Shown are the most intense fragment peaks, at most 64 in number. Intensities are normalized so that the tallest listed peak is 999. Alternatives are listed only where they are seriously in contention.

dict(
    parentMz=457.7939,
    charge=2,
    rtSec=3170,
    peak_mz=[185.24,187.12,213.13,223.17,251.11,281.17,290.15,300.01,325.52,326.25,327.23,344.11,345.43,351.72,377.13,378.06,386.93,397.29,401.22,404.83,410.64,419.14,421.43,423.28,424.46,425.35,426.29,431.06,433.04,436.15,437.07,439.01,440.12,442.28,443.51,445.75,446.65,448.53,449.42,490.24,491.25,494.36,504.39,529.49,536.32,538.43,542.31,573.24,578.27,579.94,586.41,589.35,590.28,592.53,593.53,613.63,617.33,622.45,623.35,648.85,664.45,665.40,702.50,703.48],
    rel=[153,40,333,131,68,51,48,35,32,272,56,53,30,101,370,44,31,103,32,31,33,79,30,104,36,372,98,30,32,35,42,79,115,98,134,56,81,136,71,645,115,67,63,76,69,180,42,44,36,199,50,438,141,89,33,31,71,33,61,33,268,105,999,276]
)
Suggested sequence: VLLVLSDR [low]; alternatively VILVLSDR [low]
Assignments for the first candidate: y2 (290.15), y3 (377.13), y4 (490.24), y5 (589.35), y6 (702.50), y6²⁺ (351.72), b2 (213.13), b3 (326.25), b4 (425.35), b5 (538.43), a2 (185.24), a4 (397.29), y3 isotope (378.06), b4 isotope (426.29), y4 isotope (491.25), y5 isotope (590.28), y6 isotope (703.48)

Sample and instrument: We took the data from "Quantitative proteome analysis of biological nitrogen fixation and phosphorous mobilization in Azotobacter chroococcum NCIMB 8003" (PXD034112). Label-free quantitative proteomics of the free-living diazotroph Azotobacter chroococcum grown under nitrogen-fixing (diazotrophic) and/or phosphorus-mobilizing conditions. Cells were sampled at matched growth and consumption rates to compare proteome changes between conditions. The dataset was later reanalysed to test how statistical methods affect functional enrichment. Sample conditions: organism: Azotobacter chroococcum; strain: NCIMB 8003; material: cells. Protease used: trypsin. Fragmentation: CID; instrument: Orbitrap Fusion. Expect fragment mass errors of up to 0.5 m/z.